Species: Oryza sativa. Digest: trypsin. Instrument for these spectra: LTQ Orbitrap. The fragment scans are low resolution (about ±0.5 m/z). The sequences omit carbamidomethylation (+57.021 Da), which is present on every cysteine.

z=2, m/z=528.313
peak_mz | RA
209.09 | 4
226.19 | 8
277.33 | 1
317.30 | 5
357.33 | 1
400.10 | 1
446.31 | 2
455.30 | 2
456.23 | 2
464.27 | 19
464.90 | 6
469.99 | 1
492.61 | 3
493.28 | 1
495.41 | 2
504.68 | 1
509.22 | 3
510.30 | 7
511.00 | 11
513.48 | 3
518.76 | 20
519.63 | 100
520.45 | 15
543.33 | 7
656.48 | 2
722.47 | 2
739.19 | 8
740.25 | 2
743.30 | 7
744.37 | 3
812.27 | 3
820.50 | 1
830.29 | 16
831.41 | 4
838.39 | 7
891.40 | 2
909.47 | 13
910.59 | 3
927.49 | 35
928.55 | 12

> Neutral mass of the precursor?
The expression (m/z − 1.00728) × 2 evaluates to 1054.611 Da.

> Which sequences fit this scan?
KPSSLPEVAK (confidence 99%)

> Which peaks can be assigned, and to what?
317.30 -> y3, 446.31 -> y4, 543.33 -> y5, 656.48 -> y6, 743.30 -> y7, 830.29 -> y8, 927.49 -> y9, 464.27 -> y9++, 226.19 -> b2, 513.48 -> b5, 739.19 -> b7, 838.39 -> b8, 909.47 -> b9, 209.09 -> b2-NH3, 891.40 -> b9-H2O, 519.63 -> precursor-H2O++, 740.25 -> b7 isotope, 744.37 -> y7 isotope, 831.41 -> y8 isotope, 928.55 -> y9 isotope

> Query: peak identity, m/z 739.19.
Peak m/z 739.19 -> b7: the first 7 residues (KPSSLPE), charge 1+.

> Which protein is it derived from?
DUF4057 domain-containing protein (OsJ_15020, B9FFH6), residues 95 to 104 (shared; other genes: 4).